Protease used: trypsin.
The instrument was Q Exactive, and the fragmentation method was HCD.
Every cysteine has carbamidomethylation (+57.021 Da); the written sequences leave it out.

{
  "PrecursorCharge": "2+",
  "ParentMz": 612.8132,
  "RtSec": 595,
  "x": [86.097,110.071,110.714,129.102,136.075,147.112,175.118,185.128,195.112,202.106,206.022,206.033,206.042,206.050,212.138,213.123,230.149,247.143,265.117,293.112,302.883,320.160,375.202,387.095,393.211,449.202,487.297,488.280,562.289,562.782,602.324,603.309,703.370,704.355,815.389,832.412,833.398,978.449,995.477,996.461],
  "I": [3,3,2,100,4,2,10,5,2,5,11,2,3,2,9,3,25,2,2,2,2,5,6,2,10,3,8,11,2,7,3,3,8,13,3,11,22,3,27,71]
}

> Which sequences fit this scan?
TKYETDAIQR
Confidence: high

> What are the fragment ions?
995.477 y8, 230.149 b2, 832.412 y7, 175.118 y1, 393.211 b3, 212.138 b2-H2O, 703.370 y6, 487.297 y4, 375.202 b3-H2O, 136.075 immonium Y, 86.097 immonium L/I, 978.449 y8-NH3, 815.389 y7-NH3, 213.123 b2-NH3, 602.324 y5, 562.289 y9++

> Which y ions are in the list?
y1, y4, y5, y6, y7, y8 and y9.

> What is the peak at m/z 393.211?
It is b3 at m/z 393.211: the first 3 residues (TKY), charge 1+.

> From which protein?
Myosin-2 (Myh2, G3UW82), residues 1380 to 1389; the same sequence is also encoded elsewhere (other genes: 7).

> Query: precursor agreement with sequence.
The calculated m/z is 612.8146, so the error is -2.3 ppm.